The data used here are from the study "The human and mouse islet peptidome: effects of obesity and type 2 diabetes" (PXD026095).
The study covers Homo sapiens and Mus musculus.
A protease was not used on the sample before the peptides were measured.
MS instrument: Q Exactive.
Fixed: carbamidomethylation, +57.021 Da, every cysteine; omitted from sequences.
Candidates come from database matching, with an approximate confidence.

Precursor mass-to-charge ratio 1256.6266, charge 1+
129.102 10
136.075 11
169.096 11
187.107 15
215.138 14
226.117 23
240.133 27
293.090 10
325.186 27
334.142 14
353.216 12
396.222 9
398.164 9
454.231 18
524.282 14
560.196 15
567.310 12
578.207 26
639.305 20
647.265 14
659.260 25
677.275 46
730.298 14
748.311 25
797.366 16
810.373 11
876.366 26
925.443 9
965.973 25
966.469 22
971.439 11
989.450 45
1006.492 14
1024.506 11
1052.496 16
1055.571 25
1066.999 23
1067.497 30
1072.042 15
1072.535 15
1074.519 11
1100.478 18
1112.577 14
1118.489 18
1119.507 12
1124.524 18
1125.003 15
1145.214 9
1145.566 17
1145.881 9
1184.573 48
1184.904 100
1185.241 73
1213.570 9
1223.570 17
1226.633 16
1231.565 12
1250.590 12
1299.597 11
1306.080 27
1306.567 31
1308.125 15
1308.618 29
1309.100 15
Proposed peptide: APGVAQEQSWLA [90%]
Mods: none; Formula: C56H85N15O18; Calculated mass: 1255.6197 Da; Backbone bonds with an ion: 5 of 11; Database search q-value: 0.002; Neutral mass: 1255.619 Da
Fragment annotation:
129.102 10 n/a
136.075 11 n/a
169.096 11 b2+
187.107 15 n/a
215.138 14 n/a
226.117 23 b3+
240.133 27 n/a
293.090 10 n/a
325.186 27 b4+
334.142 14 n/a
353.216 12 n/a
396.222 9 b5+
398.164 9 n/a
454.231 18 n/a
524.282 14 b6+
560.196 15 n/a
567.310 12 n/a
578.207 26 n/a
639.305 20 n/a
647.265 14 n/a
659.260 25 n/a
677.275 46 n/a
730.298 14 n/a
748.311 25 n/a
797.366 16 n/a
810.373 11 n/a
876.366 26 n/a
925.443 9 n/a
965.973 25 n/a
966.469 22 n/a
971.439 11 n/a
989.450 45 n/a
1006.492 14 n/a
1024.506 11 n/a
1052.496 16 n/a
1055.571 25 n/a
1066.999 23 n/a
1067.497 30 n/a
1072.042 15 n/a
1072.535 15 n/a
1074.519 11 n/a
1100.478 18 n/a
1112.577 14 n/a
1118.489 18 n/a
1119.507 12 n/a
1124.524 18 n/a
1125.003 15 n/a
1145.214 9 n/a
1145.566 17 n/a
1145.881 9 n/a
1184.573 48 n/a
1184.904 100 n/a
1185.241 73 n/a
1213.570 9 n/a
1223.570 17 n/a
1226.633 16 n/a
1231.565 12 n/a
1250.590 12 n/a
1299.597 11 n/a
1306.080 27 n/a
1306.567 31 n/a
1308.125 15 n/a
1308.618 29 n/a
1309.100 15 n/a